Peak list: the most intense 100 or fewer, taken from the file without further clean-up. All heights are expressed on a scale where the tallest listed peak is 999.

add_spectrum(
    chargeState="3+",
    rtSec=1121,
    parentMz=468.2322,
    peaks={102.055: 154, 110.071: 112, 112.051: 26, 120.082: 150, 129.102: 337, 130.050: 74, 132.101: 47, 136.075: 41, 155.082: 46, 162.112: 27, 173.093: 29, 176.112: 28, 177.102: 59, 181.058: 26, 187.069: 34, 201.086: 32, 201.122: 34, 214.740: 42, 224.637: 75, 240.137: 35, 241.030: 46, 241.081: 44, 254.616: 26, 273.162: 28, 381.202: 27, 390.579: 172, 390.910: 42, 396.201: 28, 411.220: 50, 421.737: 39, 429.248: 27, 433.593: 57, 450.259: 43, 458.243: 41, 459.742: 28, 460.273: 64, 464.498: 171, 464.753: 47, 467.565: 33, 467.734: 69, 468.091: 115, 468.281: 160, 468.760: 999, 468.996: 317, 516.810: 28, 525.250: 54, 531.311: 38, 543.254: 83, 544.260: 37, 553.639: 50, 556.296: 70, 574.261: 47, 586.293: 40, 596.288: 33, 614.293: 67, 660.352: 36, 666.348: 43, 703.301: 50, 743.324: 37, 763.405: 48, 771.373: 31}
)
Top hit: ERQEAEEAKEAL (firm)
Chemical formula: C57H95N17O24
Calculated mass: 1401.6736 Da
Error: +0.8 ppm
Explained intensity: 14%
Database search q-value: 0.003
Source protein: Moesin (MSN, P26038)
Residues: 392-403
Order not shown by the fragments: E1-E4, K9-A11
Peak assignments:
- y1, 132.101
- y4, 460.273
- y5, 531.311
- y6, 660.352
- b4, 543.254
- b5, 614.293
- b6, 743.324
- y7-H2O, 771.373
- b3-H2O, 396.201
- a1, 102.055
- a5, 586.293
- b4 13C, 544.260

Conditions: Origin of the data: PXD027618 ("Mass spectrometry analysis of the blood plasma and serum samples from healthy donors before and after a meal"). The sample is from Homo sapiens. Experimental condition: material: blood serum; clinical group: healthy; extract: endogenous peptides (below 10 kDa ultrafiltrate, C18 desalted). Protease treatment was omitted before the peptides were measured. Measured on Q Exactive HF.